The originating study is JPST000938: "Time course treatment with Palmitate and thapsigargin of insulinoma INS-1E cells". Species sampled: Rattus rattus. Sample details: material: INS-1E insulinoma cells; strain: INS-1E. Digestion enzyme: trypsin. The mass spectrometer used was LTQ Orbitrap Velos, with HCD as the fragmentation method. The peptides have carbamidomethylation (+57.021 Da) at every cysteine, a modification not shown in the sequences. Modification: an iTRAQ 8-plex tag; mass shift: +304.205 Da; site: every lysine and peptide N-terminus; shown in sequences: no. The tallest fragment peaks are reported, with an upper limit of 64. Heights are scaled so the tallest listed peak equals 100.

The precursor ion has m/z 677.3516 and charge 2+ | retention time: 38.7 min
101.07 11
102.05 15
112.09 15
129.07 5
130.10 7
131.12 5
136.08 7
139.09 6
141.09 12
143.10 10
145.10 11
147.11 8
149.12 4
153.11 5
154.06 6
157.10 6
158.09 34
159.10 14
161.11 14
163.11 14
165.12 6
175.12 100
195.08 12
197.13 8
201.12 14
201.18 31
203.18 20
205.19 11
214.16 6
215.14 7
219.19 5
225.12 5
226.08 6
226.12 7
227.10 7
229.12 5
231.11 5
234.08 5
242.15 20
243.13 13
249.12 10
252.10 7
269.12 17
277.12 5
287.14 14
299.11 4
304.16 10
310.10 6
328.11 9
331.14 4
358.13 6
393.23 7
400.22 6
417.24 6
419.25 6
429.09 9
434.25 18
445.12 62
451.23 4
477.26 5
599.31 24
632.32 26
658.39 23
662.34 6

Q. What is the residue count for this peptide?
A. 8 residues.

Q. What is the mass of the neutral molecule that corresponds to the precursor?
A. From (m/z − 1.00728) × 2 we get 1352.689 Da.

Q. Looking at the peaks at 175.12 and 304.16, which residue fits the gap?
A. Observed difference: 129.04. Matching residue: glutamate (E). Residue mass: 129.04.

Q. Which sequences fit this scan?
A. EM[Oxidation]DLQIER [0.99]

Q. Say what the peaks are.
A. 101.07 is imm. Q | 102.05 is imm. E | 112.09 is imm. R-NH3 | 158.09 is y(1)-NH3 | 175.12 is y(1) | 287.14 is y(2)-NH3 | 304.16 is y(2) | 400.22 is y(3)-NH3 | 417.24 is y(3) | 434.25 is b(1) | 632.32 is b(3)-CH4SO | 658.39 is y(5)

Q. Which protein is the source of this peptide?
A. Protein phosphatase 1H (Ppm1h, Q5M821, Rattus norvegicus), residues 250 to 257.